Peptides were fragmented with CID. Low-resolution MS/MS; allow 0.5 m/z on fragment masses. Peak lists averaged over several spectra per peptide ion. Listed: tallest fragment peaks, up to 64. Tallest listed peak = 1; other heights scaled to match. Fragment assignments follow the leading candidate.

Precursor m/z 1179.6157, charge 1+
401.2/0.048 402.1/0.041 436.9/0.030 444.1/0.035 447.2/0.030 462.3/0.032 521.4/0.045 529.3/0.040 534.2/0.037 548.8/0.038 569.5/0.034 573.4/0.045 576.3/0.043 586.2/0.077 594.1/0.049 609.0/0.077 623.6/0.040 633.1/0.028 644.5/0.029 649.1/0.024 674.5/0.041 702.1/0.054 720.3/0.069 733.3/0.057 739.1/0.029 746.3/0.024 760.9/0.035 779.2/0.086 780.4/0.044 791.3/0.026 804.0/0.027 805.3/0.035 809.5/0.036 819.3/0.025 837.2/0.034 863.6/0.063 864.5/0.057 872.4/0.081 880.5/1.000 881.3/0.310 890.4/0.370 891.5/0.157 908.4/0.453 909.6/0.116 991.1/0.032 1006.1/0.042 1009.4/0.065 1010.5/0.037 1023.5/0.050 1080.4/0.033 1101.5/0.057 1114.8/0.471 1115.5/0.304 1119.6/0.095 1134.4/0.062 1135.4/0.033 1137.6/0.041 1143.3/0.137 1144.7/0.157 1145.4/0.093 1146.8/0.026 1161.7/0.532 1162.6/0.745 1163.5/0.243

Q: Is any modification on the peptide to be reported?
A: No, there is none to report.

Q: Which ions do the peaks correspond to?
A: 779.2 b7 | 908.4 b8 +E | 890.4 b8-H2O | 880.5 y7 or a8 | 891.5 b8-H2O 13C | 909.6 b8 13C

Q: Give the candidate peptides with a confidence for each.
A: VAEFFGKEPR
Estimated probability: 99%